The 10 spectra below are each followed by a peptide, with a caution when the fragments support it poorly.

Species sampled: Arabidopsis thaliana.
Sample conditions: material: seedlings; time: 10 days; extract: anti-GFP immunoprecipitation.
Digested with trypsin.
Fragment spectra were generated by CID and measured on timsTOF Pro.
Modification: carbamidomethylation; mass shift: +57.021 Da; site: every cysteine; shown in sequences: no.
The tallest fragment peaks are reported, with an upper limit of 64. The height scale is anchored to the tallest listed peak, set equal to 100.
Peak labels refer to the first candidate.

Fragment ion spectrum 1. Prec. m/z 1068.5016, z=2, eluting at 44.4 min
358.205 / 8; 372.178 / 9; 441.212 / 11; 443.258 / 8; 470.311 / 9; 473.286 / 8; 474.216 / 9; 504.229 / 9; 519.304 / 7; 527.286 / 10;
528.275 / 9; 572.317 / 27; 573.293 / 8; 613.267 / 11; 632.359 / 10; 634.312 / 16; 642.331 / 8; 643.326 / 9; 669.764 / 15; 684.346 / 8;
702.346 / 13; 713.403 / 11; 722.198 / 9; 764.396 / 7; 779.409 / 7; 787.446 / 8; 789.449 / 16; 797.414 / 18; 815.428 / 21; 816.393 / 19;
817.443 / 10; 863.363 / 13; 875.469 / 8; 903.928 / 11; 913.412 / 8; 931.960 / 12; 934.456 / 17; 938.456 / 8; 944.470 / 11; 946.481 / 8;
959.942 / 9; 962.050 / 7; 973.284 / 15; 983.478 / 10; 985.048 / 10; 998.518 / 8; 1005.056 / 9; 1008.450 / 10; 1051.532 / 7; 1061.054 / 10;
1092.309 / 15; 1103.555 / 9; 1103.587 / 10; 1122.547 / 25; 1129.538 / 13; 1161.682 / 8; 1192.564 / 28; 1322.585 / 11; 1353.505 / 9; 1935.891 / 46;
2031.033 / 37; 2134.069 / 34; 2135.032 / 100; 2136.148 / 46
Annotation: 443.258 [b(4)], 634.312 [y(6)], 797.414 [b(8)-H2O], 815.428 [b(8)], 944.470 [b(9)], 959.942 [y(18)-NH3^2], 1008.450 [y(9)], 1192.564 [y(11)], 1935.891 [y(18)]
Possible sequences:
* SIIEESGVEAIDMQDDGTVK - 90%
Mods: none; Precursor error: -2.5 ppm; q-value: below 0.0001

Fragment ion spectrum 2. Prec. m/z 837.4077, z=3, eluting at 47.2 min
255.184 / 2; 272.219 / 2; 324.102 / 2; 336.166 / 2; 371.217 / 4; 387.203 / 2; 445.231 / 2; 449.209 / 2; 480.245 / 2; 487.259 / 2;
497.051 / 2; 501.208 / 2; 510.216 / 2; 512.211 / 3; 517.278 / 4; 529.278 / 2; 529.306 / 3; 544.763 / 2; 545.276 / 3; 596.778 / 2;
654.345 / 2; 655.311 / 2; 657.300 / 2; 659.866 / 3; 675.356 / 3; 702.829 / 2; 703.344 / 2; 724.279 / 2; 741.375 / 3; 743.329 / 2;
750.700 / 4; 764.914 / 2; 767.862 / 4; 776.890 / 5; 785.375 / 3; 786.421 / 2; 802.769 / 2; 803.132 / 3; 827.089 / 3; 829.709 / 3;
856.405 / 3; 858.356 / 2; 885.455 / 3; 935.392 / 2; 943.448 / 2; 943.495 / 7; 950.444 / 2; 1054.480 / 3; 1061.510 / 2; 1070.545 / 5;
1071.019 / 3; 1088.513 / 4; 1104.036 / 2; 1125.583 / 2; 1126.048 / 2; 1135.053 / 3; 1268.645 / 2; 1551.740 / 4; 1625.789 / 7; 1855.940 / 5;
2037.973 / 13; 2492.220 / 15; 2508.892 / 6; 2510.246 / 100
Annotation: 480.245 [y(9)^2], 517.278 [y(5)], 529.278 [b(5)], 544.763 [y(10)^2], 654.345 [y(6)], 655.311 [b(12)^2], 703.344 [y(13)^2], 741.375 [y(7)], 767.862 [b(14)-NH3^2], 885.455 [b(8)], 1061.510 [y(20)-H2O^2], 1088.513 [y(10)], 1104.036 [b(21)^2], 1126.048 [y(21)-NH3^2], 1551.740 [b(14)], 1625.789 [y(15)]
Possible sequences:
* NKQTGQVEGYGFIEFASHAAAER - 90%
Mods: none; Precursor error: +1.1 ppm; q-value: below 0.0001

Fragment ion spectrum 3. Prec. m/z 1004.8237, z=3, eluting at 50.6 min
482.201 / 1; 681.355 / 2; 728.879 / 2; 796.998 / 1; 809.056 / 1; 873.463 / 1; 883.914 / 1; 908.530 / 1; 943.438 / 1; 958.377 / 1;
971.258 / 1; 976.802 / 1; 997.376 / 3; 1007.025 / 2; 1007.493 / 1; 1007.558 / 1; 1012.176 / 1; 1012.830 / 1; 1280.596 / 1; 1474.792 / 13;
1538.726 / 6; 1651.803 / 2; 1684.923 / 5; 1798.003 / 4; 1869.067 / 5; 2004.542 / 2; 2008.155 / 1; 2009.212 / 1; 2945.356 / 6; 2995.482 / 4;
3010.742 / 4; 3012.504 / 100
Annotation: 482.201 [b(4)], 681.355 [b(13)^2], 728.879 [b(14)-H2O^2], 997.376 [y(8)], 1474.792 [b(14)], 1538.726 [y(13)], 1651.803 [y(14)], 1684.923 [b(16)], 1798.003 [b(17)], 1869.067 [b(18)], 3012.504 [prec]
Possible sequences:
* TDHQPIKEGALGNIPIIAFCDTDSPM[Oxidation]R - 60%

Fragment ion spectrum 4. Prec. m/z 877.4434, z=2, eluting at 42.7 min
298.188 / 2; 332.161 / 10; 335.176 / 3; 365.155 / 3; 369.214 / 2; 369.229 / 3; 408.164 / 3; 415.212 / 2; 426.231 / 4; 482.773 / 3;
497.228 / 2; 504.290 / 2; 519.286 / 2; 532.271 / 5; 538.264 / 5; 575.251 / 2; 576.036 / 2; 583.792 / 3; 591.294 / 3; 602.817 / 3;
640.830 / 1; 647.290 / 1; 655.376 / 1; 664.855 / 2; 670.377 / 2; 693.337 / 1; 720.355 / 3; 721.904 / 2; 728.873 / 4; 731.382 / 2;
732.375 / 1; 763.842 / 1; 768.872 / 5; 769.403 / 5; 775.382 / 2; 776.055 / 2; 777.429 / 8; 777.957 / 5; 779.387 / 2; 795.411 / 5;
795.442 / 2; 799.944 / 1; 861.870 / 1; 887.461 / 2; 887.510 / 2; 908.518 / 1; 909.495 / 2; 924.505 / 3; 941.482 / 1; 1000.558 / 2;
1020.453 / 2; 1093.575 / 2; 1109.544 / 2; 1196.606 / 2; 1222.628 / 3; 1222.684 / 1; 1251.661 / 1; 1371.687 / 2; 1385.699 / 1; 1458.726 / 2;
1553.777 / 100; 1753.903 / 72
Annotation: 332.161 [internal PAY], 369.214 [b(4)], 532.271 [b(5)], 538.264 [y(4)], 575.251 [internal PAYEN], 602.817 [y(10)-H2O^2], 693.337 [y(11)^2], 720.355 [y(12)-NH3^2], 728.873 [y(12)^2], 768.872 [y(13)-NH3^2], 775.382 [b(7)], 795.411 [y(6)], 941.482 [b(9)-H2O], 1093.575 [y(9)], 1222.628 [y(10)], 1385.699 [y(11)], 1553.777 [y(13)]
Possible sequences:
* SIPAYENALKESFER - 90%
Mods: none; Precursor error: +2.3 ppm; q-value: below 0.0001

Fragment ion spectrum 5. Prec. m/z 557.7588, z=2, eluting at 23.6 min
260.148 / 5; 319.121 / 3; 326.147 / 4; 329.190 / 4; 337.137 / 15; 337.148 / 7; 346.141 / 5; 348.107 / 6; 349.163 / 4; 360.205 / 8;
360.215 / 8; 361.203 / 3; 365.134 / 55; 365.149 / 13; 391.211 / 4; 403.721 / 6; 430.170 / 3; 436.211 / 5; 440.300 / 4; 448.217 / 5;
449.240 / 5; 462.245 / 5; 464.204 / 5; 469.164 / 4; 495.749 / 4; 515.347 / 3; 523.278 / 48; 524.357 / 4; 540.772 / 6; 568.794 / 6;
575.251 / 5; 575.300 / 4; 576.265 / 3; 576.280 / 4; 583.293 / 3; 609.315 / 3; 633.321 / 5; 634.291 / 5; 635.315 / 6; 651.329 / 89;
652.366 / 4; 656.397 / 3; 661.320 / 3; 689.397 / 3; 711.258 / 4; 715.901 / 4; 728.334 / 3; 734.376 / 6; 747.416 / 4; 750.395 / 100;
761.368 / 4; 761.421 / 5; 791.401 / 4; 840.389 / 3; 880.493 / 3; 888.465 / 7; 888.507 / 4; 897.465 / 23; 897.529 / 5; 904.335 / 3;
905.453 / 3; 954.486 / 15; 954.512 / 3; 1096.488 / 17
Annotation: 337.137 [a(3)], 360.205 [y(3)], 365.134 [b(3)], 449.240 [y(7)^2], 462.245 [internal VQYA], 464.204 [b(4)], 523.278 [y(4)], 634.291 [y(5)-NH3], 651.329 [y(5)], 750.395 [y(6)], 897.465 [y(7)], 954.486 [y(8)]
Possible sequences:
* CGFVQYANR - 99%
Mods: only the fixed ones; Precursor error: +0.4 ppm; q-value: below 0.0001

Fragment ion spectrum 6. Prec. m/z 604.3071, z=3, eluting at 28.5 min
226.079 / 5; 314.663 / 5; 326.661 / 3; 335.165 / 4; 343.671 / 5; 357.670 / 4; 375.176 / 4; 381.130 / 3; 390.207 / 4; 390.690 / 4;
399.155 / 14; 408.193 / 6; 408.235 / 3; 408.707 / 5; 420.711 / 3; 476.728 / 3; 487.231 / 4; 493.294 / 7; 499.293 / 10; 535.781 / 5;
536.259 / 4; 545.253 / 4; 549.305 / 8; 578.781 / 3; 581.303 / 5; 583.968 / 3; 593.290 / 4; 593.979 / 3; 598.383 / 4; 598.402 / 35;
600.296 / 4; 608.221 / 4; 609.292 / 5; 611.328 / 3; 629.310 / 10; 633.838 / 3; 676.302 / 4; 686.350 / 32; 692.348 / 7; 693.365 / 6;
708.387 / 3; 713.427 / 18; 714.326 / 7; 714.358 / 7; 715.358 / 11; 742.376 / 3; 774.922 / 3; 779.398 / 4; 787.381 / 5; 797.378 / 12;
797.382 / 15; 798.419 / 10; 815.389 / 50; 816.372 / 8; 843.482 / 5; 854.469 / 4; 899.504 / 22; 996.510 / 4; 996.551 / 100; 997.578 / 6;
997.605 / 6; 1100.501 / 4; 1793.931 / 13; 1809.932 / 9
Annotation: 357.670 [b(6)^2], 408.193 [b(7)^2], 549.305 [y(11)^2], 598.383 [y(6)], 609.292 [internal PGEDPI], 713.427 [y(7)], 714.326 [b(6)], 787.381 [a(7)], 797.378 [b(7)-H2O], 797.382 [b(15)^2], 815.389 [b(7)], 996.551 [y(10)]
Possible sequences:
* WGRGQETPGEDPIVAAK - 90%
Mods: none; Precursor error: -0.8 ppm; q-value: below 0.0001

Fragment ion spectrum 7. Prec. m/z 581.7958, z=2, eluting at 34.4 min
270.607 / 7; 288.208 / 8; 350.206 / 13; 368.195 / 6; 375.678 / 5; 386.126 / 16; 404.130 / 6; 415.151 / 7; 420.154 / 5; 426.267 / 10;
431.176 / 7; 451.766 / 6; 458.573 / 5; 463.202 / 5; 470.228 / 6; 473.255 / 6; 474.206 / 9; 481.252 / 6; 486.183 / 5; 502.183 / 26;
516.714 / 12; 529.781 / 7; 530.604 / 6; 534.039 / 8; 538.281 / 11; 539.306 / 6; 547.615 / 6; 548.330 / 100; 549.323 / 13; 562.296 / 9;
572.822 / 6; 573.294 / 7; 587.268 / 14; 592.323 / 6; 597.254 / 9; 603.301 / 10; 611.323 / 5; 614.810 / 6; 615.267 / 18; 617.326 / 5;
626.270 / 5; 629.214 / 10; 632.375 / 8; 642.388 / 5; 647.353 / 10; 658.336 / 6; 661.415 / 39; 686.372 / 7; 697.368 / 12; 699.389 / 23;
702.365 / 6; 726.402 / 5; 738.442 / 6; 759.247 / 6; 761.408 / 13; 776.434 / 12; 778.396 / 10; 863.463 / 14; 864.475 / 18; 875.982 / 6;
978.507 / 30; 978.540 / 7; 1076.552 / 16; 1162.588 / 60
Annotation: 288.208 [y(2)], 415.151 [internal PDSD], 502.183 [b(5)], 538.281 [y(9)^2], 548.330 [y(4)], 573.294 [prec-NH3^2], 597.254 [b(6)-H2O], 615.267 [b(6)], 661.415 [y(5)], 776.434 [y(6)], 863.463 [y(7)], 978.507 [y(8)], 1162.588 [prec]
Possible sequences:
* SPDSDIPYIR - 90%
Mods: none; Precursor error: +9.0 ppm; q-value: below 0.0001

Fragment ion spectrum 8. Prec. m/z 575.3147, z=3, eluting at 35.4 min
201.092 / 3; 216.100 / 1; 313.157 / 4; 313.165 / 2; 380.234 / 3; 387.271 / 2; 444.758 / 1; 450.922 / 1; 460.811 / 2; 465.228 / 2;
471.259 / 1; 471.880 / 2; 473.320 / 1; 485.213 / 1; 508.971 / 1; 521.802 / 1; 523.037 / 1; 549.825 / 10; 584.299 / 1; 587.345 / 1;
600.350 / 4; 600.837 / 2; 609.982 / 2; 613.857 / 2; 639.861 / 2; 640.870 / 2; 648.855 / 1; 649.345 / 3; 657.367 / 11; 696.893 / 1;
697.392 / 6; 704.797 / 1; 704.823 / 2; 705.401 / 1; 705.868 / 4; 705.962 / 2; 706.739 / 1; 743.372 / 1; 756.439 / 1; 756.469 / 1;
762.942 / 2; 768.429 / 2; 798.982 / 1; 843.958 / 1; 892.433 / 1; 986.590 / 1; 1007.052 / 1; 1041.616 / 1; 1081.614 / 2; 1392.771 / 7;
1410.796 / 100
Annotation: 201.092 [b(2)], 216.100 [internal NT], 313.157 [internal PNT], 380.234 [y(6)^2], 387.271 [y(3)], 444.758 [y(7)^2], 549.825 [y(9)^2], 600.350 [y(10)^2], 648.855 [y(11)-NH3^2], 657.367 [y(11)^2], 696.893 [y(12)-H2O^2], 697.392 [y(12)-NH3^2], 1081.614 [y(9)-NH3], 1392.771 [y(12)-H2O], 1410.796 [y(12)]
Possible sequences:
* EAIPNTPLERSEVIR - 90%
Mods: none; Precursor error: -2.4 ppm; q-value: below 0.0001

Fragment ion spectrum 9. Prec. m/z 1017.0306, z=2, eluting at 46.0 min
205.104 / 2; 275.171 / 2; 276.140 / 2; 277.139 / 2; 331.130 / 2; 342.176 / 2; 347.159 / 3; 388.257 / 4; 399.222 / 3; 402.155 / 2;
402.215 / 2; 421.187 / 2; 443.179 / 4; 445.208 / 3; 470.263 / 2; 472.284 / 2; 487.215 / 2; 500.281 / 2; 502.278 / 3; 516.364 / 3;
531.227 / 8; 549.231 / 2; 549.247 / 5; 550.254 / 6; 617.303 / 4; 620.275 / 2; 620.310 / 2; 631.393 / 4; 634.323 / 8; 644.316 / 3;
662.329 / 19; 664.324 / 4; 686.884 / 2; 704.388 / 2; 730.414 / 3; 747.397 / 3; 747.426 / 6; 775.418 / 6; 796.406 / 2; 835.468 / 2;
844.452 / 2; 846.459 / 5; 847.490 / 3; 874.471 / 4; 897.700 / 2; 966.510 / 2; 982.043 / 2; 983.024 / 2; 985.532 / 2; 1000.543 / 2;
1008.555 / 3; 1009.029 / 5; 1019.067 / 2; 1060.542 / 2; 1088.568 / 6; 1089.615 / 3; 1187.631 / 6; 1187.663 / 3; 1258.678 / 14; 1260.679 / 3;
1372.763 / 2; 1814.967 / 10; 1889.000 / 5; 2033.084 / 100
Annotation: 275.171 [y(2)], 276.140 [b(3)], 388.257 [y(3)], 516.364 [y(4)], 531.227 [b(6)-H2O], 549.231 [b(6)], 631.393 [y(5)], 634.323 [a(7)], 644.316 [b(7)-H2O], 662.329 [b(7)], 775.418 [b(8)], 846.459 [b(9)], 874.471 [y(7)], 1060.542 [b(11)], 1088.568 [y(9)], 1187.631 [y(10)], 1258.678 [y(11)], 1814.967 [y(17)], 2033.084 [prec]
Possible sequences:
* AFGASDIIAVDVQDDKLQK - 99%
Mods: none; Precursor error: -0.5 ppm; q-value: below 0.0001

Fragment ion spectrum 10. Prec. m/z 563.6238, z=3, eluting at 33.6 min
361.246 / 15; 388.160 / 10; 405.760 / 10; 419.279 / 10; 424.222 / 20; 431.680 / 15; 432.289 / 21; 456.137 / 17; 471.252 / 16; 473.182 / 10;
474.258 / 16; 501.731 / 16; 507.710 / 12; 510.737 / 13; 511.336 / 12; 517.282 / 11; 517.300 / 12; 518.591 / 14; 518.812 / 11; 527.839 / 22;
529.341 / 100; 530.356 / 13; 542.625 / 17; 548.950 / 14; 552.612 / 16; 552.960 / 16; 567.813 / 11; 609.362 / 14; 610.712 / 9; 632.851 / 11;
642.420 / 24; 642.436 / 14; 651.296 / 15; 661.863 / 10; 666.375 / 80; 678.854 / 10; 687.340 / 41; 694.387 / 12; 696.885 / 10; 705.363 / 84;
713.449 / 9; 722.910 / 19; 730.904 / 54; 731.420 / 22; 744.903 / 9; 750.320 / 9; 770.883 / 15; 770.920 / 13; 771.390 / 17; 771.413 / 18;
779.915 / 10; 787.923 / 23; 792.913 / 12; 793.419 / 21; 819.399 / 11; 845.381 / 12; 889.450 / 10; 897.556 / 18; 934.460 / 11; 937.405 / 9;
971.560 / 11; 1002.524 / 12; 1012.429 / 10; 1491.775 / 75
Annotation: 361.246 [y(3)], 388.160 [b(6)-NH3^2], 405.760 [y(8)^2], 431.680 [b(7)-NH3^2], 432.289 [y(4)], 456.137 [b(4)-NH3], 511.336 [y(5)-H2O], 518.812 [y(10)-NH3^2], 529.341 [y(5)], 642.420 [y(6)], 666.375 [y(12)^2], 713.449 [y(7)], 730.904 [y(13)^2], 787.923 [y(14)^2], 897.556 [y(9)]
Possible sequences:
* NNEDYRSPAIPALTK - 99%
Mods: none; Precursor error: -2.0 ppm; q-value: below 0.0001